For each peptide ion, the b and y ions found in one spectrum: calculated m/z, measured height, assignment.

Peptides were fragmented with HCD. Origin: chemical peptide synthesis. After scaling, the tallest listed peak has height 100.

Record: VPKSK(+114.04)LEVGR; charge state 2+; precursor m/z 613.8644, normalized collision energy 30
(175.119, 3) "y1"
(197.128, 4) "b2"
(232.140, 3) "y2"
(325.223, 4) "b3"
(331.209, 4) "y3"
(460.251, 3) "y4"
(515.804, 26) "y8^2"
(564.330, 100) "y9^2"
(573.336, 6) "y5"
(815.473, 4) "y6"
(896.520, 5) "b7"
(902.505, 22) "y7"
(1030.600, 15) "y8"
(1127.653, 4) "y9"

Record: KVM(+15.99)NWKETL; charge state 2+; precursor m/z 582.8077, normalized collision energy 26
(132.102, 15) "y1"
(233.150, 62) "y2"
(362.192, 8) "y3"
(375.206, 8) "b3"
(466.737, 46) "b7^2"
(489.249, 8) "b4"
(490.287, 15) "y4"
(517.260, 100) "b8^2"
(675.328, 31) "b5"
(790.409, 15) "y6"
(803.423, 46) "b6"
(932.466, 46) "b7"
(937.445, 31) "y7"
(1036.513, 23) "y8"

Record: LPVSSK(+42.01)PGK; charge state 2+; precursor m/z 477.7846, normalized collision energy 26
(147.113, 2) "y1"
(211.144, 12) "b2"
(301.187, 11) "y3"
(310.213, 4) "b3"
(372.716, 2) "y7^2"
(397.245, 2) "b4"
(421.243, 100) "y8^2"
(471.293, 2) "y4"
(558.325, 5) "y5"
(645.357, 31) "y6"
(654.382, 2) "b6"
(744.425, 26) "y7"
(841.478, 12) "y8"

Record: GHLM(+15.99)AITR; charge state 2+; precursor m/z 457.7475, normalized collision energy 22
(175.119, 7) "y1"
(195.088, 92) "b2"
(276.167, 10) "y2"
(308.172, 40) "b3"
(360.707, 2) "y6^2"
(389.251, 6) "y3"
(429.237, 20) "y7^2"
(455.207, 8) "b4"
(460.288, 16) "y4"
(526.244, 8) "b5"
(607.323, 43) "y5"
(639.328, 7) "b6"
(720.407, 100) "y6"
(740.376, 6) "b7"

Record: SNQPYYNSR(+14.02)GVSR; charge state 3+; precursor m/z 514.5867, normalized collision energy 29
(202.082, 8) "b2"
(330.141, 3) "b3"
(338.198, 1) "y6^2"
(395.220, 4) "y7^2"
(476.752, 6) "y8^2"
(558.283, 11) "y9^2"
(606.810, 100) "y10^2"
(670.839, 15) "y11^2"

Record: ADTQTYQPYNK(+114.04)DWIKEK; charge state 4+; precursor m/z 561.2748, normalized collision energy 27
(147.113, 3) "y1"
(187.071, 7) "b2"
(276.155, 3) "y2"
(288.119, 2) "b3"
(352.211, 1) "y5^2"
(404.250, 5) "y3"
(416.178, 1) "b4"
(478.917, 11) "y10^3"
(517.225, 8) "b5"
(517.334, 2) "y4"
(530.793, 2) "y7^2"
(587.814, 10) "y8^2"
(609.641, 1) "y13^3"
(652.327, 1) "y14^3"
(669.346, 9) "y9^2"
(703.414, 4) "y5"
(717.872, 100) "y10^2"
(781.902, 5) "y11^2"
(818.441, 2) "y6"
(863.433, 4) "y12^2"
(913.957, 9) "y13^2"
(1174.621, 2) "y8"
(1434.738, 1) "y10"

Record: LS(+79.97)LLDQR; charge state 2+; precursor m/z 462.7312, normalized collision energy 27
(175.119, 35) "y1"
(266.148, 7) "y4^2"
(281.090, 10) "b2"
(303.178, 100) "y2"
(394.174, 5) "b3"
(418.204, 38) "y3"
(531.289, 52) "y4"
(644.373, 29) "y5"
(811.371, 10) "y6"

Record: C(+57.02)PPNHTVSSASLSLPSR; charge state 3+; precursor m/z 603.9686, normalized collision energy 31
(175.119, 10) "y1"
(303.626, 3) "b5^2"
(354.150, 16) "b6^2"
(359.204, 44) "y3"
(403.684, 4) "b7^2"
(447.200, 6) "b8^2"
(472.288, 24) "y4"
(490.716, 7) "b9^2"
(526.235, 4) "b10^2"
(559.320, 100) "y5"
(569.751, 8) "b11^2"
(606.245, 3) "b5"
(672.404, 27) "y6"
(707.293, 3) "b6"
(759.436, 50) "y7"
(776.908, 13) "y15^2"
(825.434, 4) "y16^2"
(830.473, 14) "y8"
(917.505, 13) "y9"
(980.425, 4) "b9"
(1004.537, 33) "y10"
(1051.463, 7) "b10"
(1103.605, 2) "y11"
(1138.495, 4) "b11"
(1204.653, 3) "y12"

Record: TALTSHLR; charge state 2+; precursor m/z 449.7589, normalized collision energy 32
(173.092, 57) "b2"
(175.119, 18) "y1"
(256.651, 6) "y4^2"
(286.176, 7) "b3"
(288.203, 8) "y2"
(307.174, 12) "y5^2"
(363.716, 20) "y6^2"
(387.224, 1) "b4"
(399.235, 6) "y7^2"
(425.262, 12) "y3"
(512.294, 44) "y4"
(613.342, 100) "y5"
(726.426, 70) "y6"
(797.463, 9) "y7"